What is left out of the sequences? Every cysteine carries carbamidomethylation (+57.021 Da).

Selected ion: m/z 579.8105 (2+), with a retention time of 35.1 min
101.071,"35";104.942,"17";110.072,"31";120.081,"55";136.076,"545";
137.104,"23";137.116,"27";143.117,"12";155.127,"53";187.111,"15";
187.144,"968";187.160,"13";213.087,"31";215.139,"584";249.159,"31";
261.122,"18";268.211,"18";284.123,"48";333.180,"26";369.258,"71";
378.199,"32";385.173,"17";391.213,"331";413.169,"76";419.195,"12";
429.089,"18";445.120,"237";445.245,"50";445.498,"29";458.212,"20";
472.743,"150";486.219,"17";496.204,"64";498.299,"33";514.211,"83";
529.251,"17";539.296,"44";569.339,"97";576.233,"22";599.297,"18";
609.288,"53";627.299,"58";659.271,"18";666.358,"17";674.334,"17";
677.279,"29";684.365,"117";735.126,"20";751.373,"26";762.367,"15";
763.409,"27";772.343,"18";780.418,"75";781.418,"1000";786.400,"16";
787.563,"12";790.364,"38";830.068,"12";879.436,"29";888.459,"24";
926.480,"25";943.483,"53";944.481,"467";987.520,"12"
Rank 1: TLYPDAETIK(+8.01)
Confidence: 0.99
Modifications: a heavy SILAC label on K10
Calculated monoisotopic mass: 1157.6060 Da
Precursor error: +0.4 ppm
Bond coverage: 8 of 9
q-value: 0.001
Taxon: Escherichia coli
Neutral mass: 1157.606 Da
Fragment matches:
ion	m/z
Imm-Y	136.08
y1-H2O	137.12
y1	155.13
a2	187.14
PD internal	213.09
b2	215.14
YP internal	261.12
y2	268.21
PDA internal	284.12
y3	369.26
b3	378.20
y7²⁺	391.21
PDAE internal	413.17
y8²⁺	472.74
y4	498.30
PDAET internal	514.21
y5	569.34
PDAETI internal	627.30
y6-H2O	666.36
y6	684.37
a7	762.37
y7-H2O	763.41
y7	781.42
b7	790.36
y8	944.48

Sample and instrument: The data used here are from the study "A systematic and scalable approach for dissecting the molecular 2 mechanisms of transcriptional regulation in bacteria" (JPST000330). The sample was taken from Escherichia coli. Protease used: trypsin. Setup: LTQ Orbitrap Elite, HCD.